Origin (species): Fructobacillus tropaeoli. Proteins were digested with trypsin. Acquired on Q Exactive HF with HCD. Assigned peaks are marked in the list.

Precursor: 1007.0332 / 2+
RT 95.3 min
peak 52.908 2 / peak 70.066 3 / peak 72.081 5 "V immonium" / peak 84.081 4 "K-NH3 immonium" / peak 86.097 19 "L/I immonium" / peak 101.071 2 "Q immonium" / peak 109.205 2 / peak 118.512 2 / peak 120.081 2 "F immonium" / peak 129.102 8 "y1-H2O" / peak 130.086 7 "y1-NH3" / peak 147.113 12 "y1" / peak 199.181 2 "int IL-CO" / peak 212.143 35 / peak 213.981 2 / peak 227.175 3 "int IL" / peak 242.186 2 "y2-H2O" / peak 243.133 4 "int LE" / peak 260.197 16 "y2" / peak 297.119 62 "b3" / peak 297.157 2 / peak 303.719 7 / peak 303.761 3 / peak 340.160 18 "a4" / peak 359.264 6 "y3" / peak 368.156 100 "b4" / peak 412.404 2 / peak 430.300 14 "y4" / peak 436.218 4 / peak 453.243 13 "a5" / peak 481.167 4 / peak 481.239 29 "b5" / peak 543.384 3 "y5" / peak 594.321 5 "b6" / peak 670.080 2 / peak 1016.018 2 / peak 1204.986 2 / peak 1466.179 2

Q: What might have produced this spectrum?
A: [-17.0265]-QANAILEEDLENFIAVLK
ID confidence: high

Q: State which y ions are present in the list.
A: y1, y2, y3, y4 and y5.

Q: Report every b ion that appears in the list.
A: b3, b4, b5 and b6.

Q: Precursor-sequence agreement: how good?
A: Using the theoretical m/z of 1007.0306, one obtains an error of +2.6 ppm.

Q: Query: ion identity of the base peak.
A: mz=368.156; ion=b4; description=the first 4 residues (QANA), charge 1+